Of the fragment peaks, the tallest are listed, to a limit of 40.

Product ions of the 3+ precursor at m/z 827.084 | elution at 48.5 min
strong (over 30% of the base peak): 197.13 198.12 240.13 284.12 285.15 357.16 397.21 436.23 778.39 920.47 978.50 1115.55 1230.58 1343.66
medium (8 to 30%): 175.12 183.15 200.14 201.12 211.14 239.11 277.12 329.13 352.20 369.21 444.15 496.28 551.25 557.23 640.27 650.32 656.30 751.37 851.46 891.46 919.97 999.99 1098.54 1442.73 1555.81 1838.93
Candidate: (+57.02)-INPVC(+57.02)PADLVIDHSIQVDFNR, 0.65
Neutral mass: 2478.230 Da
Peak labels: 1115.55 is y9, 436.23 is y3, 285.15 is b2, 357.16 is internal PVC(+57.02), 1343.66 is y11, 1230.58 is y10, 978.50 is y8, 920.47 is y16++ isotope, 197.13 is internal PV, 397.21 is internal PADL, 284.12 is internal PAD, 778.39 is y6, 919.97 is y16++, 1442.73 is y12, 175.12 is y1, 891.46 is y7, 1838.93 is y16, 496.28 is internal PADLV, 444.15 is internal C(+57.02)PAD, 551.25 is y4, 640.27 is internal PVC(+57.02)PAD, 1555.81 is y13, 999.99 is y17++, 329.13 is internal C(+57.02)PA, 650.32 is y5, 201.12 is internal SI, 751.37 is b13++

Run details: Experimental condition: genotype: wild type. The proteins had been digested by trypsin. The peptide ions were fragmented by HCD.